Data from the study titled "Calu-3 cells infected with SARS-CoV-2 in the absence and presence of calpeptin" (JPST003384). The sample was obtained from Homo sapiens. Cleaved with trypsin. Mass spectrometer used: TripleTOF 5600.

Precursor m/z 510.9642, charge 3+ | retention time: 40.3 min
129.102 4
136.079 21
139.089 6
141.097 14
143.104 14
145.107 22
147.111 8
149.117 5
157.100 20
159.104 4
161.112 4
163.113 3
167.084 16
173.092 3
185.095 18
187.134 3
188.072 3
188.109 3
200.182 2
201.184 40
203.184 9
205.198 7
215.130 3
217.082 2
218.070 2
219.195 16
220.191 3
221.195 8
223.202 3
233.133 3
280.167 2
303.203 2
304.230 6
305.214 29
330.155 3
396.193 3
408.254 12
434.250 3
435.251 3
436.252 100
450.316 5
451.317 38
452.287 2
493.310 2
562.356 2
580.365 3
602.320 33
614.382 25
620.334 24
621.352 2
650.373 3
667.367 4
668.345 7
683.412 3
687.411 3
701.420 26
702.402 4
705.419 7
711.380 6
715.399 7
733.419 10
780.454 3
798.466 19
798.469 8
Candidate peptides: {"[iTRAQ8plex]-MPSLPSYK[iTRAQ8plex]": "99%"}
Chemical formula: C56[13C]14H115N15[15N]2O18S | Theoretical neutral mass: 1529.8737 Da | Share of listed intensity explained: 47% | Backbone bonds with an ion: 6 of 7 | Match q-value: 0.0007 | Protein match: Transketolase (TKT, P29401) | Protein positions: 303-310 | Protein's organism: Homo sapiens | Order not shown by the fragments: P2-S3
Interpreted peaks: 436.252 -> b1; 451.317 -> y1; 602.320 -> b3-H2O; 305.214 -> whole tag; 701.420 -> y3; 614.382 -> y2; 620.334 -> b3; 798.466 -> y4; 408.254 -> a1; 733.419 -> b4; 780.454 -> y4-H2O